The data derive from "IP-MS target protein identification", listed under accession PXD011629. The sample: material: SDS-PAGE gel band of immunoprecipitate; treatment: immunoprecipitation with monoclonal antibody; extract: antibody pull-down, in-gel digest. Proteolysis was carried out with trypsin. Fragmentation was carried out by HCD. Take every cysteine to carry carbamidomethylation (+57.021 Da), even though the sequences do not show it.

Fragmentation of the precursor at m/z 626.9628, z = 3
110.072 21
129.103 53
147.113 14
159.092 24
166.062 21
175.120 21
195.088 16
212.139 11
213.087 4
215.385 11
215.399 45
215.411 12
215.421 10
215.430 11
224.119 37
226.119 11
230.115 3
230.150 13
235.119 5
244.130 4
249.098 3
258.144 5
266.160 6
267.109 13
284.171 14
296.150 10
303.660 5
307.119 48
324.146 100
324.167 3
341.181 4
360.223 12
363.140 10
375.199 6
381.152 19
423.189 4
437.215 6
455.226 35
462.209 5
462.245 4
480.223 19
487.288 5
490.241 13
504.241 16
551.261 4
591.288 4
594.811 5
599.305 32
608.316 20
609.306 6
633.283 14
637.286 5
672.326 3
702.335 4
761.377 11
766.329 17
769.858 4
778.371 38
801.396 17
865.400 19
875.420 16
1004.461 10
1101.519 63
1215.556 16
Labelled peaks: y1 +R 175.12; y3 +AE 375.20; y4 +E 504.24; y5 +E 633.28; y6 +K 761.38; y9 +PEN 1101.52; y9(2+) 551.26; y10 +N 1215.56; y11(2+) +K 672.33; b2 +WH 324.15; b6 778.37; b7 +P 875.42; b8 +E 1004.46; y13-NH3(2+) 769.86; a2 296.15; int. PDK 341.18; int. PDKN 455.23; imm H 110.07; imm W 159.09
Proposed peptide: WHPDKNPENKEEAER 99%
Precursor mass error: +0.5 ppm
Intensity explained: 41%
Neutral mass: 1877.867 Da
Order not fixed by the main ion series: W1-H2, P3-D4, A13-E14